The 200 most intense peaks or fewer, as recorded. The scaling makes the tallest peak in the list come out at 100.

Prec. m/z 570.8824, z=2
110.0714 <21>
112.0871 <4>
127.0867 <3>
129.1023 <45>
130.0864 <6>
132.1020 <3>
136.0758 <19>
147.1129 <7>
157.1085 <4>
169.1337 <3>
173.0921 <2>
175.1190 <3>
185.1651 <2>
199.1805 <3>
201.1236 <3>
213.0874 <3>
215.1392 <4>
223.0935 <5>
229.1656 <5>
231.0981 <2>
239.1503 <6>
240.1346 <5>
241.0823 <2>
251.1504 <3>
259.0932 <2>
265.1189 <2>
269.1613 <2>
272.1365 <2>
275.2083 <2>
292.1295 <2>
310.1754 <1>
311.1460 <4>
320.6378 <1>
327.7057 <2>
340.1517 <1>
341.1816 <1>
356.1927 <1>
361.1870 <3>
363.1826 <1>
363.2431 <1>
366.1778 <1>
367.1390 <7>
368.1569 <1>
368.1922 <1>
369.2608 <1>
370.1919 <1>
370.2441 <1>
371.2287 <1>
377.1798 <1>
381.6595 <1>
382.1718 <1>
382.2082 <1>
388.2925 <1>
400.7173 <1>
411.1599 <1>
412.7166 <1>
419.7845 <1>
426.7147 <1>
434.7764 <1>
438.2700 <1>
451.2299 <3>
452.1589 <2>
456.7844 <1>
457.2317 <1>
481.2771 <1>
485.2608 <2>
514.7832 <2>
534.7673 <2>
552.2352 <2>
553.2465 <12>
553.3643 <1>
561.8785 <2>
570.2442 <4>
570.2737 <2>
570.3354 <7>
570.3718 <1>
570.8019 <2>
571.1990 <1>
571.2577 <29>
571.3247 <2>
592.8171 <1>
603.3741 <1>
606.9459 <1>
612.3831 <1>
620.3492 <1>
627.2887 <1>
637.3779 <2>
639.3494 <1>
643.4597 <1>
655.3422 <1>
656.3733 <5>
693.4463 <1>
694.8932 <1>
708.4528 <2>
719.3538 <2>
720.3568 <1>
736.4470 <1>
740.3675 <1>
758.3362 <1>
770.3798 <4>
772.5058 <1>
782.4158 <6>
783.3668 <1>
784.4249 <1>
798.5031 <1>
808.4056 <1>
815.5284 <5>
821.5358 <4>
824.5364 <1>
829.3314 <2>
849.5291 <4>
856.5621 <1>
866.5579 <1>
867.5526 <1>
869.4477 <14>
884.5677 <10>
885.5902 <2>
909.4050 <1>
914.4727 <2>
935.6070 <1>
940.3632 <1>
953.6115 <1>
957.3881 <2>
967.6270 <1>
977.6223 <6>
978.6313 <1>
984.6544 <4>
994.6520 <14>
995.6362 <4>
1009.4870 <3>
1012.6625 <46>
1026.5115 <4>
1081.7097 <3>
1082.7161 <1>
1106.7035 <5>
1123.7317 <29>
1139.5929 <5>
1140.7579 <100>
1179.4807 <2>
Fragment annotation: imm(R-NH3) at 112.0871, y1-H2O at 129.1023, y1-NH3 at 130.0864, y1 at 147.1129, b2-NH3 at 239.1503, y2 at 275.2083, b5++ at 327.7057, b3 at 369.2608, y3 at 388.2925, b4-NH3 at 481.2771, precursor-H2O++ at 561.8785, b5-NH3 at 637.3779, y5 at 643.4597, b6-NH3 at 736.4470, y6 at 772.5058, b7-NH3 at 849.5291, b7 at 866.5579, y7 at 885.5902, y8-NH3 at 967.6270, b8-NH3 at 977.6223, b8-NH3 isotope at 978.6313, y8 at 984.6544, b8 at 994.6520, precursor at 1140.7579
Proposed peptides:
#1 RVLERVLKK (90%)
Elemental formula: C51H97N17O12 | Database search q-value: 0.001 | Protein match: Protein Niban 2 (NIBAN2, Q96TA1) | Location: 471-479 | Order not fixed by the main ion series: none

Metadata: The analysed material came from Homo sapiens. Sample conditions: material: lung tumor tissue; clinical group: non-small cell lung carcinoma; extract: MHC class I immunoprecipitation (W6/32), eluted peptides. Enzyme field: none; sample not digested. Data were collected on orbitrap.